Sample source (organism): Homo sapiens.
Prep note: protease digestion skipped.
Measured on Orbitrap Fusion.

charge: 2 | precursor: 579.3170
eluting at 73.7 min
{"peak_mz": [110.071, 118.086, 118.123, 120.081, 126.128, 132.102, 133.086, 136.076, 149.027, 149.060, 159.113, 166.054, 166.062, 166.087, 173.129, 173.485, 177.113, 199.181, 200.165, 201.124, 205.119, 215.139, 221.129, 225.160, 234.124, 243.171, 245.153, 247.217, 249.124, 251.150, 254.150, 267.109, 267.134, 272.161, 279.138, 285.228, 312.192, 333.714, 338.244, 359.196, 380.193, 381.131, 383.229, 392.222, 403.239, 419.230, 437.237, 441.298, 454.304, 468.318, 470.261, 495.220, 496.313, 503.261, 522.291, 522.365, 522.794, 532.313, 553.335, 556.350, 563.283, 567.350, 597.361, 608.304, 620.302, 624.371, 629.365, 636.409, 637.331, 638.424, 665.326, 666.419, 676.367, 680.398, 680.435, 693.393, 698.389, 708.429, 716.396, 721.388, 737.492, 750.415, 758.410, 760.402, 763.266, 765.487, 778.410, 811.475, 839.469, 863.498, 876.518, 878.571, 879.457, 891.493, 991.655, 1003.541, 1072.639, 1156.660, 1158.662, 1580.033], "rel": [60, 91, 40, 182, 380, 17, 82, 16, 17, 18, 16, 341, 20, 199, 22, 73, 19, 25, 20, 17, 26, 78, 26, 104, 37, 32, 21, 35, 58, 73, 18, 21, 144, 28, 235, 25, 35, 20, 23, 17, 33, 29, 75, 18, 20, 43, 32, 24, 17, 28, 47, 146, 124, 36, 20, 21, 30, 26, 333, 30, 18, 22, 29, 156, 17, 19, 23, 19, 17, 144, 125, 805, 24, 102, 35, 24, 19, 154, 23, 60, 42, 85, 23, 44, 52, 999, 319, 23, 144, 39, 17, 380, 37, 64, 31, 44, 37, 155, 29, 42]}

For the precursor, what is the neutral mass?
That works out to 1156.619 Da: (m/z − 1.00728) × 2.

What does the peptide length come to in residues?
Length: 10 residues.

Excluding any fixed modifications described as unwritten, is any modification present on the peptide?
None to report.

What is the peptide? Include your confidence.
IHEDLLGLTF - confident

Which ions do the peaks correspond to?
[(110.07, "Imm-H"), (120.08, "Imm-F"), (166.09, "y1"), (249.12, "y2-H2O"), (251.15, "b2"), (267.13, "y2"), (380.19, "b3"), (419.23, "y4-H2O"), (437.24, "y4"), (495.22, "b4"), (532.31, "y5-H2O"), (608.30, "b5"), (693.39, "a6"), (721.39, "b6"), (750.42, "a7"), (760.40, "b7-H2O"), (778.41, "b7"), (863.50, "a8"), (891.49, "b8")]

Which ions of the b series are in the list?
b2, b3, b4, b5, b6, b7 and b8.

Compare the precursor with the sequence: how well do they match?
Theoretical m/z = 579.3137, thus error = +5.7 ppm.

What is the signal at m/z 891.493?
m/z 891.493 corresponds to b8, i.e. the first 8 residues (IHEDLLGL), charge 1+.

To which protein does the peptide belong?
tRNA (uracil-5-)-methyltransferase homolog A (TRMT2A, Q8IZ69), residues 393 to 402.